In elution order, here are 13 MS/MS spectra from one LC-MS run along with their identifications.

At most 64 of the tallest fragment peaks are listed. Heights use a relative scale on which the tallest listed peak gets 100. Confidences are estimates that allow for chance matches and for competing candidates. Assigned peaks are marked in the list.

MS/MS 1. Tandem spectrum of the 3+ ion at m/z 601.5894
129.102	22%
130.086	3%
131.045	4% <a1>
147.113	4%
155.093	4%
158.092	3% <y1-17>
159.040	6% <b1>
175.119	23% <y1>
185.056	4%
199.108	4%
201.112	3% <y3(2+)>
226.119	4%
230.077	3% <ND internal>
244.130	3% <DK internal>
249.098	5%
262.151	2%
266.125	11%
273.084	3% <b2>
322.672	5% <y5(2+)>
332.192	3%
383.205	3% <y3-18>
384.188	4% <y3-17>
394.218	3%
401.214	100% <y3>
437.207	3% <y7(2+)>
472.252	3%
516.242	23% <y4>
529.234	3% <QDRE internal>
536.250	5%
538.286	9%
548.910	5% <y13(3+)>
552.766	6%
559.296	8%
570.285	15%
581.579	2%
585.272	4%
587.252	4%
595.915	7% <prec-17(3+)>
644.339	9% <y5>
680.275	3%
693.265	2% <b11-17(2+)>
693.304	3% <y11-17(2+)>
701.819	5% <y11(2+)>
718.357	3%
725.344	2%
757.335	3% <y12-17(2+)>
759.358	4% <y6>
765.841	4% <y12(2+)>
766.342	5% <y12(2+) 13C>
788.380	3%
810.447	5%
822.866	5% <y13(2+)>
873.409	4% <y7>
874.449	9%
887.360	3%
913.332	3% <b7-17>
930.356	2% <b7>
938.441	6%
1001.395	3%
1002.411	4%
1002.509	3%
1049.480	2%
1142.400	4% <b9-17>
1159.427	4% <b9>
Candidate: [Carbamyl]-DNQDREENDKDPER - 99%
Chemical formula: C68H107N25O33 | Protein match: Eukaryotic translation initiation factor 3 subunit A (EIF3A, Q14152) | Organism: Homo sapiens | Measured neutral mass: 1801.746 Da | Stretches of unproven order: D4-E7, P12-E13

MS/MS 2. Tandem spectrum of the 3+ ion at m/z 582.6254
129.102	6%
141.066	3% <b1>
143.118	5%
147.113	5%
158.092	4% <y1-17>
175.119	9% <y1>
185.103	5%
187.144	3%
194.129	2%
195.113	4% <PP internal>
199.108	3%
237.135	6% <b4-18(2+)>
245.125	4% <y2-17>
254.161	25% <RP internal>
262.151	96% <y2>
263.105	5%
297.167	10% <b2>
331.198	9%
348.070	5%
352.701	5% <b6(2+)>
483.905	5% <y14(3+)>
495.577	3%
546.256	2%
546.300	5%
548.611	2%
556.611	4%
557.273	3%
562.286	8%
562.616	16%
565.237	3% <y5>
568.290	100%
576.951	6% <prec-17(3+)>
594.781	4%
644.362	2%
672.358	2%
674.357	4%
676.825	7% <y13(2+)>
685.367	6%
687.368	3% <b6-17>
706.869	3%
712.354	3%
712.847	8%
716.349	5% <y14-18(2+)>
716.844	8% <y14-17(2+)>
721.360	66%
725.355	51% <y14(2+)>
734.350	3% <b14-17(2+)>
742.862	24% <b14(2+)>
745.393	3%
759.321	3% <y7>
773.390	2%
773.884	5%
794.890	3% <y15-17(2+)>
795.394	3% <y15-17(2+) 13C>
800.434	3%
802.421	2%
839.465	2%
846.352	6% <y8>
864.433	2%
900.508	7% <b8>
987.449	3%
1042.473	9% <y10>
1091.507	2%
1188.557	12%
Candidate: [Carbamyl]-PRPPGRPVSGHGMDSR - 99%
Chemical formula: C71H116N28O22S | Protein match: Dual specificity mitogen-activated protein kinase kinase 2 (MAP2K2, P36507) | Organism: Homo sapiens | Measured neutral mass: 1744.854 Da | Stretches of unproven order: P4-R6, P7-V8, G10-H11, G12-D14

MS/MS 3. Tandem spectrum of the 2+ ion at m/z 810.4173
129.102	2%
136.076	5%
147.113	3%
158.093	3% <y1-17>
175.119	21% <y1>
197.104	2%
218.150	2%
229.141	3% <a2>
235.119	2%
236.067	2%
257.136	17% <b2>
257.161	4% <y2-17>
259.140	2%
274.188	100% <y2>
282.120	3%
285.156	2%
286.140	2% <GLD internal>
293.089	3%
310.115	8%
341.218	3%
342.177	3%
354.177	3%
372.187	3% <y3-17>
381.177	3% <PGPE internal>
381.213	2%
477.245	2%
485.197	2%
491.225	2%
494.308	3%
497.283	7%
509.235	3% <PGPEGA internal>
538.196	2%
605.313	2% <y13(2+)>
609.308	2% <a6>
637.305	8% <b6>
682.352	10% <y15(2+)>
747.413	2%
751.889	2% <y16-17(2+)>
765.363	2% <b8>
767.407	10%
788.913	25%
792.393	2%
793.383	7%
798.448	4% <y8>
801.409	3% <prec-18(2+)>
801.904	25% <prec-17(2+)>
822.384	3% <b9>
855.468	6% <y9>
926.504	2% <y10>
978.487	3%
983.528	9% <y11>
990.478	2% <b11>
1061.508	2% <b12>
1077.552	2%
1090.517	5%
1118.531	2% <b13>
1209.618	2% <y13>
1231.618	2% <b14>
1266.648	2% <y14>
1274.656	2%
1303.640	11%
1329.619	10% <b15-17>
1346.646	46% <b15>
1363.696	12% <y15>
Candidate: [Carbamyl]-GRPGPEGAGPAAGLDVR - 99%
Chemical formula: C67H110N24O23 | Protein match: Krueppel-like factor 16 (KLF16, Q9BXK1) | Organism: Homo sapiens | Measured neutral mass: 1618.820 Da | Stretches of unproven order: G1-R2, P5-E6, P10-A11

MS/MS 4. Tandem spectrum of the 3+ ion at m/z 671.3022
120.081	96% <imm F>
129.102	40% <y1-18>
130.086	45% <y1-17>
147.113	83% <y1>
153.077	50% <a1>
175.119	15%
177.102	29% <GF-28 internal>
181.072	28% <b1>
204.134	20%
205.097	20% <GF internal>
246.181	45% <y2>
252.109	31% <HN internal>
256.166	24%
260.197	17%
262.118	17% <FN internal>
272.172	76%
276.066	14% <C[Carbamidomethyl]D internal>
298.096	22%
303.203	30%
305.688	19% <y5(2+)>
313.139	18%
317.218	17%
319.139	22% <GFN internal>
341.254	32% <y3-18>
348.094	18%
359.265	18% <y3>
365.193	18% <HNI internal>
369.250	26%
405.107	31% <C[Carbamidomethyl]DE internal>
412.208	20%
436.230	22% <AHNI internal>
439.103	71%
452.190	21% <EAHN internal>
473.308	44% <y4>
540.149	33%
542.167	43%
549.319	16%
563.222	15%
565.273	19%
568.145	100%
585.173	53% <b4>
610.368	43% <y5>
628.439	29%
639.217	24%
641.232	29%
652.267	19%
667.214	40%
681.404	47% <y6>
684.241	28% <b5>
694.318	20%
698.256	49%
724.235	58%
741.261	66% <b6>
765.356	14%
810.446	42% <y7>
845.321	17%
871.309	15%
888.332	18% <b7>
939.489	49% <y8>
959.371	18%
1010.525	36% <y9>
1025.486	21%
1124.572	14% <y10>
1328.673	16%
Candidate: [Carbamyl]-HC[Carbamidomethyl]DEVGFNAEEAHNIVK - 99%
Chemical formula: C84H126N26O30S | Protein match: Dynein light chain Tctex-type 3 (DYNLT3, P51808) | Organism: Homo sapiens | Measured neutral mass: 2010.885 Da | Stretches of unproven order: C2-E4

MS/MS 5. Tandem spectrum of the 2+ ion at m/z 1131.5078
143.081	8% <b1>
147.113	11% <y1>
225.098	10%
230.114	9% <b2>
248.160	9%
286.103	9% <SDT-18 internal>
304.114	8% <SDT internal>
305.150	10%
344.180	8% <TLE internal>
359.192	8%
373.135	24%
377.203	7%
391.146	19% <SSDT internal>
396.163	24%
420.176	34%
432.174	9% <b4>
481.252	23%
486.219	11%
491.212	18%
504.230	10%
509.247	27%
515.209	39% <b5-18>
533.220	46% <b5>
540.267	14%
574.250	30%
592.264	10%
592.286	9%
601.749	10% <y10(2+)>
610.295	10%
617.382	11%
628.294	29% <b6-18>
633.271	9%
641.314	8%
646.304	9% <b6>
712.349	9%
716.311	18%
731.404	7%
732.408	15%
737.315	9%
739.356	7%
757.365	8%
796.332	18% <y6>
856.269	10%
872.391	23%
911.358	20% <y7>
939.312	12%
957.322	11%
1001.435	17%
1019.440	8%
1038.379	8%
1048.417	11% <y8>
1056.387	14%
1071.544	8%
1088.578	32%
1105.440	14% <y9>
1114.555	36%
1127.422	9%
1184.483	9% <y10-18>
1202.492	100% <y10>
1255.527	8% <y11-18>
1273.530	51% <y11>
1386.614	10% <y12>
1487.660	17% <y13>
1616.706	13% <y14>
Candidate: [Carbamyl]-VSSDTLETIAPGHDC[Carbamidomethyl]C[Carbamidomethyl]ETVK - 99%
Chemical formula: C91H148N26O37S2 | Protein match: A-kinase anchor protein 13 (AKAP13, Q12802) | Organism: Homo sapiens | Measured neutral mass: 2261.001 Da | Stretches of unproven order: S3-D4, C15-V19

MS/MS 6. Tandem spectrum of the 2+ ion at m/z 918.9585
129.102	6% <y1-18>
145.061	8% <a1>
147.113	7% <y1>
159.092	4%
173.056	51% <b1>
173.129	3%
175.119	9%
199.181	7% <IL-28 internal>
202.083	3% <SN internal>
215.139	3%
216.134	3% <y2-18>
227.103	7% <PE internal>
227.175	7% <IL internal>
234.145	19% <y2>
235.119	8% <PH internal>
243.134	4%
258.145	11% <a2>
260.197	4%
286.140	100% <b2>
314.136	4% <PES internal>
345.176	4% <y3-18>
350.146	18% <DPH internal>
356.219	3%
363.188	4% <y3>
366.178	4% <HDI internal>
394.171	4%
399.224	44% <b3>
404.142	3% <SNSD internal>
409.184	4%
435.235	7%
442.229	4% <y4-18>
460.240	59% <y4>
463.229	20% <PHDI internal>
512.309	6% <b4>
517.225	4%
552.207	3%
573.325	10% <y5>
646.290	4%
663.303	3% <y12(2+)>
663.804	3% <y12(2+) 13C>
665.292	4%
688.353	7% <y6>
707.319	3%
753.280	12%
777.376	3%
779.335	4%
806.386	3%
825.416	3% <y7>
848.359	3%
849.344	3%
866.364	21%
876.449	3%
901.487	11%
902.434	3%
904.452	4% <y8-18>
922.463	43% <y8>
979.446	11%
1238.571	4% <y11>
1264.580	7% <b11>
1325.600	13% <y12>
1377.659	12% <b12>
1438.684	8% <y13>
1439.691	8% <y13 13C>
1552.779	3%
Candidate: [Carbamyl]-EILLSNSDPHDIPESK - 90%
Chemical formula: C78H125N21O30 | Protein match: A-kinase anchor protein 9 (AKAP9, Q99996) | Organism: Homo sapiens | Measured neutral mass: 1835.902 Da | Stretches of unproven order: N6-D8

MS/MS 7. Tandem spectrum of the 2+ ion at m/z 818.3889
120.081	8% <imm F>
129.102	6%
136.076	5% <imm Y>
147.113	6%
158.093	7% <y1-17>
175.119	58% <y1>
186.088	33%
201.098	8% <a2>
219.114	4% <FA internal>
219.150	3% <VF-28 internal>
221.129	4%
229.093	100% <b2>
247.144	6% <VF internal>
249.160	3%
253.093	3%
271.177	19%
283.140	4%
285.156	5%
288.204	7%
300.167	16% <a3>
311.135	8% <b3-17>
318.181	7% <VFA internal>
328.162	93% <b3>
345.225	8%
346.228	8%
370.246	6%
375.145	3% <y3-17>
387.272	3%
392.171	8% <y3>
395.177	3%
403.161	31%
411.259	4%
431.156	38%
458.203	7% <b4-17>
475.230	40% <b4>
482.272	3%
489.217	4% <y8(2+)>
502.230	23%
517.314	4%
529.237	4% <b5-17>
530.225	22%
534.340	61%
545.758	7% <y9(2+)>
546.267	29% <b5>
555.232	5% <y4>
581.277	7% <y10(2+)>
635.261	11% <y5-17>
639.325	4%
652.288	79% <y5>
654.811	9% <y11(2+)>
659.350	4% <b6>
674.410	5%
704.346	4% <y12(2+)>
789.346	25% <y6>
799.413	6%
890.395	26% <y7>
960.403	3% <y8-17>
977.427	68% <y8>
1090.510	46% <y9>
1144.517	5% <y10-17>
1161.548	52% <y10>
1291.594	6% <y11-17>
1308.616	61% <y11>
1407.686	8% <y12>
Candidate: [Carbamyl]-GQVFALSTHPYGC[Carbamidomethyl]R - 99%
Chemical formula: C71H106N22O21S | Protein match: Pumilio homolog 1 (PUM1, Q14671) | Organism: Homo sapiens | Measured neutral mass: 1634.763 Da | Stretches of unproven order: G1-Q2, G12-C13

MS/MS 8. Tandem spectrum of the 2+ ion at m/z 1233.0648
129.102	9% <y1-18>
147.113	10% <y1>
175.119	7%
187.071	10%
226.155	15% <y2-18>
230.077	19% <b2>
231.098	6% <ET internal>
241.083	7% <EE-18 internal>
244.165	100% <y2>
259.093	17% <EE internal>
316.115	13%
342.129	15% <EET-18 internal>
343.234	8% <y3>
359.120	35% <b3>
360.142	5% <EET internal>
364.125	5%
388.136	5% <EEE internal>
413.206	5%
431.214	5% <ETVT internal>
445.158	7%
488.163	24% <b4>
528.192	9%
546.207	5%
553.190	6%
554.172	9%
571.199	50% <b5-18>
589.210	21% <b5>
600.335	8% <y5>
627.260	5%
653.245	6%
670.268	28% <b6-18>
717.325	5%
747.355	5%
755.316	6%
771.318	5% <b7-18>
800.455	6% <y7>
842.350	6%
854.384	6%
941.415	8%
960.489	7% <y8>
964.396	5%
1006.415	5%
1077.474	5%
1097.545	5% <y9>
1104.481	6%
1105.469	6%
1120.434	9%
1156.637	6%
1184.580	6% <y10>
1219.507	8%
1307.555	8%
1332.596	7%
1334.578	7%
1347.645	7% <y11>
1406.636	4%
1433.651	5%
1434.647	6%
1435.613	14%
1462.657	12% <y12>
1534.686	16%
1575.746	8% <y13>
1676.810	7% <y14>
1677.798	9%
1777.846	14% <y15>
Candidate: [Carbamyl]-GEEETVTTLDYSHC[Carbamidomethyl]SLEQVPK - 99%
Chemical formula: C103H161N27O41S | Protein match: Erbin (ERBIN, Q96RT1) | Organism: Homo sapiens | Measured neutral mass: 2464.115 Da | Stretches of unproven order: G1-E2, S15-L16, E17-Q18

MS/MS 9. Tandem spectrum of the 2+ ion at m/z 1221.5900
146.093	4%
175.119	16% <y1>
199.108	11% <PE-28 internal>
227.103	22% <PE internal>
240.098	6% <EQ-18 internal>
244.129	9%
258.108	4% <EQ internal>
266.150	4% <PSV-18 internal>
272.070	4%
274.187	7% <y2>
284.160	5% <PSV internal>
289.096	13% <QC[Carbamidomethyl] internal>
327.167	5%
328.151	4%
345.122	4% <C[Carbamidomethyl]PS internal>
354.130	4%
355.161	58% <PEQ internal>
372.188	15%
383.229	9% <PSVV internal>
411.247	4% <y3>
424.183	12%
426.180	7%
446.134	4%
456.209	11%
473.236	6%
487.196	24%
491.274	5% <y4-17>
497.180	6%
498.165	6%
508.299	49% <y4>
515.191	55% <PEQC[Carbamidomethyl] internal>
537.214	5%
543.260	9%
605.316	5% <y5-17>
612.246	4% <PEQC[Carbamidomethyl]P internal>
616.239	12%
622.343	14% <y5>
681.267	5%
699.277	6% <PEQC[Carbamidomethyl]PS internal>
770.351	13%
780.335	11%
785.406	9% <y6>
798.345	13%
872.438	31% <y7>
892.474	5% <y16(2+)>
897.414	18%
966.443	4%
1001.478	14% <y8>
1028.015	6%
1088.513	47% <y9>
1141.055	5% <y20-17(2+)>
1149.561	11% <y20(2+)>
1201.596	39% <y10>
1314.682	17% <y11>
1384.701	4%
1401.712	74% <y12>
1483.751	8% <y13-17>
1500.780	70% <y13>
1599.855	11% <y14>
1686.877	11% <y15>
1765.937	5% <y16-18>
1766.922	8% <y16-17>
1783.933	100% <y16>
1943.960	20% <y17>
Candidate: [Carbamyl]-TPEQC[Carbamidomethyl]PSVVSLLSESYNPHVR - 99%
Chemical formula: C104H164N30O36S | Protein match: 26S proteasome non-ATPase regulatory subunit 1 (PSMD1, Q99460) | Organism: Homo sapiens | Measured neutral mass: 2441.165 Da | Stretches of unproven order: P2-Q4

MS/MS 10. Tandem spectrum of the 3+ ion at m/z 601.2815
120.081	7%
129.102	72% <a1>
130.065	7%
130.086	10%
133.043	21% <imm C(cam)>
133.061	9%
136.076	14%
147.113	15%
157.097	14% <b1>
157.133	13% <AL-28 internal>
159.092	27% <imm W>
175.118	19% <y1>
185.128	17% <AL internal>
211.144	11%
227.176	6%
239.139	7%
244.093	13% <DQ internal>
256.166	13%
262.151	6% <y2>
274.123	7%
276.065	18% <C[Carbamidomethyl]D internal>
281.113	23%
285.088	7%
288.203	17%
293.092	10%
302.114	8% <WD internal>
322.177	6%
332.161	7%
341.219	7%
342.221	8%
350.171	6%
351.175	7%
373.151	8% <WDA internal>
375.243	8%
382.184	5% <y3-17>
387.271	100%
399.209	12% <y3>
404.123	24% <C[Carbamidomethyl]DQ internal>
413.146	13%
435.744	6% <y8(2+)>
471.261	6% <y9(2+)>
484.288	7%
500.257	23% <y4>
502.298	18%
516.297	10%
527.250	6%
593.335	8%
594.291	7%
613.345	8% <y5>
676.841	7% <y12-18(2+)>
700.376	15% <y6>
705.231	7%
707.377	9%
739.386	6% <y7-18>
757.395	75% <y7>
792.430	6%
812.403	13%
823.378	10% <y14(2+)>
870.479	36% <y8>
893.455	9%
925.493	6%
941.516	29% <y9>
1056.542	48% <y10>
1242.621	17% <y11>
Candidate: [Carbamyl]-IC[Carbamidomethyl]DQWDALGSLTHSR - 99%
Chemical formula: C75H116N24O26S | Protein match: Alpha-actinin-4 (ACTN4, O43707) | Organism: Homo sapiens | Measured neutral mass: 1800.823 Da | Stretches of unproven order: C2-Q4

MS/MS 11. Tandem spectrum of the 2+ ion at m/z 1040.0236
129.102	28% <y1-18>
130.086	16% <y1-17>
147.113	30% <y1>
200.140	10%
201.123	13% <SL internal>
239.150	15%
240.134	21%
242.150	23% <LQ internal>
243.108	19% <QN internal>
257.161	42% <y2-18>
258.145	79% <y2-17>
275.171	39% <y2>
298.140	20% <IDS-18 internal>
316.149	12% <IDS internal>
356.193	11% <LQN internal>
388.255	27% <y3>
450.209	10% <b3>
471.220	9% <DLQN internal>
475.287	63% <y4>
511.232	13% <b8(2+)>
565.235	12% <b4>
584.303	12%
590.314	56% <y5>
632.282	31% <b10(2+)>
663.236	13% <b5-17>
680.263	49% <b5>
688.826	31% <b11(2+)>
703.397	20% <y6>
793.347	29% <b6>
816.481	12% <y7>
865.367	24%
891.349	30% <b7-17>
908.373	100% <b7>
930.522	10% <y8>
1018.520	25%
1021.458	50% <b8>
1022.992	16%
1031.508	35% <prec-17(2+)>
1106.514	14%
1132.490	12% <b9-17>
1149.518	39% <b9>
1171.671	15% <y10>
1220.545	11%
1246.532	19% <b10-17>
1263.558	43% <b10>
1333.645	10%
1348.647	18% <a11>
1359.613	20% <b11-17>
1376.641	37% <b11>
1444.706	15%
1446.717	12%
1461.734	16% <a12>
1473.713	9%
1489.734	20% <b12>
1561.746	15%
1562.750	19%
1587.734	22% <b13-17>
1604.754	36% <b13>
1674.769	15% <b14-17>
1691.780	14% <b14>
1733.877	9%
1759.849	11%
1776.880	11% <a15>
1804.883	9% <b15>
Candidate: [Carbamyl]-SYRDDIDLQNLIDSLQK - 99%
Chemical formula: C88H143N25O33 | Protein match: Tetraspanin-14 (TSPAN14, Q8NG11) | Organism: Homo sapiens | Measured neutral mass: 2078.033 Da | Stretches of unproven order: S1-R3

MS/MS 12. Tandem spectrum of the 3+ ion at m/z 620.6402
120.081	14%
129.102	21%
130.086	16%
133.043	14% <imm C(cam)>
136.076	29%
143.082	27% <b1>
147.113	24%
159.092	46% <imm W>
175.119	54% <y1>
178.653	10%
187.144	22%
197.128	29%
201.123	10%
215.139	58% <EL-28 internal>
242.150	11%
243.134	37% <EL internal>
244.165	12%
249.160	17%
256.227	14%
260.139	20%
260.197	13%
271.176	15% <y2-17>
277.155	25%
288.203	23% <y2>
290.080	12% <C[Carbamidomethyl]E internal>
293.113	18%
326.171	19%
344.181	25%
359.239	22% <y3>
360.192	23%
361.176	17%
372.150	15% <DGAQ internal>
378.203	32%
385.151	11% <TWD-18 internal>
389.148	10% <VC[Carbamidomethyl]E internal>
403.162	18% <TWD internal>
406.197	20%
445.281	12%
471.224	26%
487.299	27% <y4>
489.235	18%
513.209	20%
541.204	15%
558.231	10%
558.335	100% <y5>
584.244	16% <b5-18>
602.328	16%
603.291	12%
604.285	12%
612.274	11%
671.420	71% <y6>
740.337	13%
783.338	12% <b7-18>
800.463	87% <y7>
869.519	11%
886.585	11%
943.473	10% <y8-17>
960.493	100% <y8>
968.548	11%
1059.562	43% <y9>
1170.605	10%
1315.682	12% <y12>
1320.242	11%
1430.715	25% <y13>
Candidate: [Carbamyl]-VTWDGAQVC[Carbamidomethyl]ELAQALR - 99%
Chemical formula: C79H126N24O26S | Protein match: Proto-oncogene vav (VAV1, P15498) | Organism: Homo sapiens | Measured neutral mass: 1858.899 Da | Stretches of unproven order: T2-W3, G5-Q7

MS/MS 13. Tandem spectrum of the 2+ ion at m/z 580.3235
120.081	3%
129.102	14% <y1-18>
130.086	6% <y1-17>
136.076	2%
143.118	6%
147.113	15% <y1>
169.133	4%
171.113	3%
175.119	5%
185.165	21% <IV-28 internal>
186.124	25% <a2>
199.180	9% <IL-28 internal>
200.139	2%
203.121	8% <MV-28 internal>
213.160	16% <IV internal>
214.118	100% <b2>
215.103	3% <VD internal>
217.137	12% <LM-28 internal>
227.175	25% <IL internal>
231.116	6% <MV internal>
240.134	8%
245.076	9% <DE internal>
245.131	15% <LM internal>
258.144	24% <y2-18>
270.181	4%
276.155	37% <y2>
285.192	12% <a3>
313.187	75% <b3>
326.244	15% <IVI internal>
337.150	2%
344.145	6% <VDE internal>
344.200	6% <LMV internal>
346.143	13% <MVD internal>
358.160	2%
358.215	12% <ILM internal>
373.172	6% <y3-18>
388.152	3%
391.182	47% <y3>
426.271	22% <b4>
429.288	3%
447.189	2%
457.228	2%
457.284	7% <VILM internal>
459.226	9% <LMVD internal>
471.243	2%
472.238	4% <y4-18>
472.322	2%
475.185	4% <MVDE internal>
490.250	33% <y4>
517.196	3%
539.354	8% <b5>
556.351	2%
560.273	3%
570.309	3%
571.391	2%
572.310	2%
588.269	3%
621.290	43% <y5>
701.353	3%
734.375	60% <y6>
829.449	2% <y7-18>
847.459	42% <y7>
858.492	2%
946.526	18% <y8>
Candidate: [Carbamyl]-GIVILMVDEK - 99%
Chemical formula: C51H90N12O16S | Protein match: Exosome RNA helicase MTR4 (MTREX, P42285) | Organism: Homo sapiens | Measured neutral mass: 1158.632 Da | Stretches of unproven order: G1-I2

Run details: The biological material was derived from Homo sapiens. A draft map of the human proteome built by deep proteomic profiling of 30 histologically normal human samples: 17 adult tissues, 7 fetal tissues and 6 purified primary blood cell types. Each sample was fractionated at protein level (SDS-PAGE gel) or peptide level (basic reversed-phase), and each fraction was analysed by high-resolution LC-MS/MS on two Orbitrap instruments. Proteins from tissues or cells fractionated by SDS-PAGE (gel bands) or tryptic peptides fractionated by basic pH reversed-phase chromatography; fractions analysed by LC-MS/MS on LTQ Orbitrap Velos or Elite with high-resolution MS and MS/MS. The sample: clinical group: histologically normal; time: adult; material: CD4+ T cells; extract: basic reversed-phase peptide fractionation; method: basic reversed-phase fractionation, LTQ Orbitrap Elite; fraction: 20. The digest was prepared with trypsin. Dissociation method: HCD.